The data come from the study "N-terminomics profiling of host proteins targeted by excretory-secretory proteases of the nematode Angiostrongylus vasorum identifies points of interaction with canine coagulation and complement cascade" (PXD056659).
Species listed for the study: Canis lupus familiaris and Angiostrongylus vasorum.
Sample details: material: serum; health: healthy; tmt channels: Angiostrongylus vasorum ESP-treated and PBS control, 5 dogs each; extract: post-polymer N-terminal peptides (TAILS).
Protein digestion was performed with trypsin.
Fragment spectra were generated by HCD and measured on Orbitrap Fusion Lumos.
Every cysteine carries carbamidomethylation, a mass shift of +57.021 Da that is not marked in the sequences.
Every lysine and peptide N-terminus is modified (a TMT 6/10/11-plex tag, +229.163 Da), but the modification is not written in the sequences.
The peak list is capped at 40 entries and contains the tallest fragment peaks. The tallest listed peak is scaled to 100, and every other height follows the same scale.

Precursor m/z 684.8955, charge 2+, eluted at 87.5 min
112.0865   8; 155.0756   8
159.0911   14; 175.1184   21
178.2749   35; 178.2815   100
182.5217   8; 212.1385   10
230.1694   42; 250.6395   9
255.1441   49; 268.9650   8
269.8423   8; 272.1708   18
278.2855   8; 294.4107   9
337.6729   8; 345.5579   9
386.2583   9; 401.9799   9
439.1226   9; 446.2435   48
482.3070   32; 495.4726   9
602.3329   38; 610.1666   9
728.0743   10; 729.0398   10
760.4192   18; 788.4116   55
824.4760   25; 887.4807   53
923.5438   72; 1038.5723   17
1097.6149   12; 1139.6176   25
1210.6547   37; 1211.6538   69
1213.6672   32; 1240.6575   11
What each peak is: 175.1184: y1+; 272.1708: y2+; 482.3070: y4+; 824.4760: y7+; 923.5438: y8+; 1038.5723: y9+; 446.2435: b2+; 602.3329: b4+; 788.4116: b5+; 887.4807: b6+; 1097.6149: b8+; 255.1441: y2-NH3+; 760.4192: a5+; 112.0865: R-NH3 immonium; 159.0911: W immonium; 230.1694: cleaved tag
Candidate: TDVGWVPLPR
Confidence: 99%
Also possible: none close
Modified residues: only the fixed ones
Molecular formula: C61[13C]4H102N15[15N]O16
Calculated mass: 1367.7764 Da
Precursor mass error: +0.0 ppm
Share of listed intensity explained: 53%
Cleavages seen: 8 of 9
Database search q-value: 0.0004